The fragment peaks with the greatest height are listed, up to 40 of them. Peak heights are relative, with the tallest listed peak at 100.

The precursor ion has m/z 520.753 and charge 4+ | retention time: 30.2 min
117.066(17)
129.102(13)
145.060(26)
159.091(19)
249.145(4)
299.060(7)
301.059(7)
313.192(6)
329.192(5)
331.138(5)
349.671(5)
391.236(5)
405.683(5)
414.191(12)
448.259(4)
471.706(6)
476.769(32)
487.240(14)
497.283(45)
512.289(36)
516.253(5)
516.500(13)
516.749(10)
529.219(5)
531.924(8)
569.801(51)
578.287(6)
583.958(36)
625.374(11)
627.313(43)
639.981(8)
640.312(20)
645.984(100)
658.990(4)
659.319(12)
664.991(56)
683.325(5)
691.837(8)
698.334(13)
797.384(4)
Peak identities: 329.192 = y3 +PGR, 497.283 = y5 +PA, 249.145 = y5^2, 625.374 = y6 +K, 313.192 = y6^2, 391.236 = y8^2 +GV, 448.259 = y9^2 +N, 476.769 = y10^2 +G, 512.289 = y11^2 +A, 569.801 = y12^2 +D, 627.313 = y13^2 +D, 691.837 = y14^2 +E, 797.384 = y16^2 +PN, 531.924 = y16^3, 583.958 = y17^3 +R, 645.984 = y18^3 +W, 664.991 = y19^3 +G, 145.060 = b2 +SG, 331.138 = b3 +W, 487.240 = b4 +R, 698.334 = b6 +PN, 349.671 = b6^2, 414.191 = b7^2 +E, 471.706 = b8^2 +D, 529.219 = b9^2 +D, 683.325 = y14-NH3^2, 405.683 = b7-NH3^2, 117.066 = a2, 516.253 = p-H2O^4, 516.500 = p-NH3^4, 159.091 = imm W, 516.749 = p-NH3^4+i
ID: SGWRPNEDDAGNGVKPAPGR
Assignment confidence: confident
Mods: none | Molecular formula: C87H134N30O30 | Calculated mass: 2078.9882 Da | Taxon: Homo sapiens | Neutral mass: 2078.983 Da | Order not fixed by the main ion series: P5-N6, G13-V14, P16-A17, P18-R20

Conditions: The sample was obtained from Homo sapiens. Fragmented using HCD.